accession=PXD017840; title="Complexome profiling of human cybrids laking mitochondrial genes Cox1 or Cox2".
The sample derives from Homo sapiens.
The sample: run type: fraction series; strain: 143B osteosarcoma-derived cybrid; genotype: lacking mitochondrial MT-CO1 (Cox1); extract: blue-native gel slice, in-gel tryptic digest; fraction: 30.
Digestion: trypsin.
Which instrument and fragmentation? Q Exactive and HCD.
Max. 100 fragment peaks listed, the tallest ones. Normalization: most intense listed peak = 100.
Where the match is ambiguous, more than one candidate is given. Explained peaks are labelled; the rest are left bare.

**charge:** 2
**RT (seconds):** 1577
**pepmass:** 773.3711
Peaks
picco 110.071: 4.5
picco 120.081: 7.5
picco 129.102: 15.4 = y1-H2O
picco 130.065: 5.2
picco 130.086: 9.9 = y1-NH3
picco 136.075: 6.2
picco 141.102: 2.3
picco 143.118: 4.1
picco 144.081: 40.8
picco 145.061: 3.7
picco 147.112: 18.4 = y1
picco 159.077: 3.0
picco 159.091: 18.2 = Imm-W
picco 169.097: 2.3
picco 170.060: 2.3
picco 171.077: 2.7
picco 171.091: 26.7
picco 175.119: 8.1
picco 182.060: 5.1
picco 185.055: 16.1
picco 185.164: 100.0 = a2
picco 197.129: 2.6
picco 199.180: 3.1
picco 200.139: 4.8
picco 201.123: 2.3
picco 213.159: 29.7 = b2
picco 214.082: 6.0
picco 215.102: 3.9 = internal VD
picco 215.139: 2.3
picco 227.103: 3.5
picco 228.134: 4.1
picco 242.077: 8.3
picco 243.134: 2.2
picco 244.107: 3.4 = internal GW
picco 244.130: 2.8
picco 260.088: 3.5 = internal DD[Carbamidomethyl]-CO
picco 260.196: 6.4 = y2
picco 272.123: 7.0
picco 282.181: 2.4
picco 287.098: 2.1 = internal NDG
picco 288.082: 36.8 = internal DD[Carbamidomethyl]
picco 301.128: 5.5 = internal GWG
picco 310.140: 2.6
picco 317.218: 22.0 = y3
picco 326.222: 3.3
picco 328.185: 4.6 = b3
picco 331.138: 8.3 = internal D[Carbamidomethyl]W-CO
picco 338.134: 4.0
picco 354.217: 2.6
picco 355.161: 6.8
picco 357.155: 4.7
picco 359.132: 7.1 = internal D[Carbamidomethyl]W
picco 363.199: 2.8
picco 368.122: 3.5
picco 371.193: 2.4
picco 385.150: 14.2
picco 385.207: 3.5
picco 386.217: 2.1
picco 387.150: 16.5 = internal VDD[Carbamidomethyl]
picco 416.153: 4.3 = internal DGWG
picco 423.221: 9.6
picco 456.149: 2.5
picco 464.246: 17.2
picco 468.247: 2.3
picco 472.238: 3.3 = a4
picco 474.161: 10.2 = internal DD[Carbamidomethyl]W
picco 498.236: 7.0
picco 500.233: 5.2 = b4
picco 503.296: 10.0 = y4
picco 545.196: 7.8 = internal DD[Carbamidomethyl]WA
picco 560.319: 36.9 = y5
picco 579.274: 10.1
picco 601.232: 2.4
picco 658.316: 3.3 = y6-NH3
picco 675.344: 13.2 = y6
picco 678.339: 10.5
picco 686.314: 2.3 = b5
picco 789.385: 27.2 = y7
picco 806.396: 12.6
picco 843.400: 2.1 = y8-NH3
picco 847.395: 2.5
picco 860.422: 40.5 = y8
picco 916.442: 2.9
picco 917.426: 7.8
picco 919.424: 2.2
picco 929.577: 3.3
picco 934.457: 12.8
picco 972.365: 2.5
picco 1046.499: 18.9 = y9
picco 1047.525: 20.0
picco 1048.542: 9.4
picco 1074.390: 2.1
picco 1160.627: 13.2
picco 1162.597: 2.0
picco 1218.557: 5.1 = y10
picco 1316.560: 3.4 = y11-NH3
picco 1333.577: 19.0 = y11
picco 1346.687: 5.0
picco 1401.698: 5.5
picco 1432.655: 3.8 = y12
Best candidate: IVDD[Carbamidomethyl]WANDGWGLK [good, 85%]
Error: +1.1 ppm | Intensity explained: 56% | Backbone bonds with an ion: 12 of 12 | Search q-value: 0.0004 | From protein: Calnexin (CANX, P27824)